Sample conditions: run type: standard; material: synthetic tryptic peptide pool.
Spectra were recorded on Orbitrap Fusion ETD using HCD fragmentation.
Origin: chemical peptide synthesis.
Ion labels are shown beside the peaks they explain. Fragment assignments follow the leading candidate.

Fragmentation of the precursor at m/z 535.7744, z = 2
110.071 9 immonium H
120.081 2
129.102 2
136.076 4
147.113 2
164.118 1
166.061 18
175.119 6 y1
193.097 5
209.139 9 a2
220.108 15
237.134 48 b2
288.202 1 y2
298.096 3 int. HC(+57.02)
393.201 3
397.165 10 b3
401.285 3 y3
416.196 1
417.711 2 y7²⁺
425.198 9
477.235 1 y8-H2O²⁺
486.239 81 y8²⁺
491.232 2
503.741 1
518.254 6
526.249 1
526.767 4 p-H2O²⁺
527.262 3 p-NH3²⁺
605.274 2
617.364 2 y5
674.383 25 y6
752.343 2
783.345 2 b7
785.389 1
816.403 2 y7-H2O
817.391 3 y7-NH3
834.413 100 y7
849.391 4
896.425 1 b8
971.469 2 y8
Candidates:
1. VHC(+57.02)GSEILR: 99%
Modified residues: carbamidomethylation on C3; Theoretical neutral mass: 1069.5339 Da; Share of listed intensity explained: 79%; Bonds covered: 7 of 8; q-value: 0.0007; Neutral mass: 1069.534 Da; Order not fixed by the main ion series: S5-E6